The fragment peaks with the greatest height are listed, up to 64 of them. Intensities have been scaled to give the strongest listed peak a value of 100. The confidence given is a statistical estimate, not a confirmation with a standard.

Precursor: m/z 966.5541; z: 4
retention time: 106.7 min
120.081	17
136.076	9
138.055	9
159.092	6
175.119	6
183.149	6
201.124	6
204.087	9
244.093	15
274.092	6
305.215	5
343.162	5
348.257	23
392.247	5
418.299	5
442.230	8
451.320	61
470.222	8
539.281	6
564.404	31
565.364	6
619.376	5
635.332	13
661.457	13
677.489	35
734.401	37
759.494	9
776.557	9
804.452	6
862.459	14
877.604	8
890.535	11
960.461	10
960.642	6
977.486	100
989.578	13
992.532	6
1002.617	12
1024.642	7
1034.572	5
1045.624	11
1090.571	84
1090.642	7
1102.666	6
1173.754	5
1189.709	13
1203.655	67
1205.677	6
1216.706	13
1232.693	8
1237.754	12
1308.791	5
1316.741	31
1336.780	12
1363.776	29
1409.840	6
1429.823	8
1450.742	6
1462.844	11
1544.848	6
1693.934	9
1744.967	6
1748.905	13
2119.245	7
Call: [TMTpro]-SENVQDLLLLDVTPLSLGIETAGGVM[Oxidation]TVLIK[TMTpro]
ID confidence: 0.99
Next best: -
Monoisotopic mass: 3862.1874 Da | Intensity explained: 64% | Bonds covered: 20 of 30 | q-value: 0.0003 | Order taken from the database: E2-N3, V12-T13, P14-E20, G23-V25
Labelled peaks:
201.124,int. VT
244.093,int. EN
305.215,intact tag
343.162,int. ENV
392.247,b(1)
451.320,y(1)
564.404,y(2)
619.376,y(9)++
635.332,b(3)
677.489,y(3)
734.401,b(4)
776.557,y(4)
862.459,b(5)
877.604,y(5)
960.461,b(6)-NH3
960.642,y(6)-CH4SO
977.486,b(6)
1024.642,y(6)
1090.571,b(7)
1173.754,y(9)-CH4SO
1203.655,b(8)
1237.754,y(9)
1308.791,y(10)
1316.741,b(9)
1409.840,y(11)
1429.823,b(10)
1544.848,b(11)
1744.967,b(13)
2119.245,y(18)

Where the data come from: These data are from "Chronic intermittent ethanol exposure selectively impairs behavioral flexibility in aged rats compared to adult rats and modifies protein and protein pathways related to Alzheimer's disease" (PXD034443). Origin (species): Rattus norvegicus. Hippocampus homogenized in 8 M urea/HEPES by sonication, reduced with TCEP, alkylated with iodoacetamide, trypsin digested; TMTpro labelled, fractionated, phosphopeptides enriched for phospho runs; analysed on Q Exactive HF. Experimental condition: material: hippocampus; time: aged (70 weeks old at start); tmt mix: ethanol gavage and water gavage rats; fraction: 15. For digestion, trypsin was used. Note that the instrument was Q Exactive HF.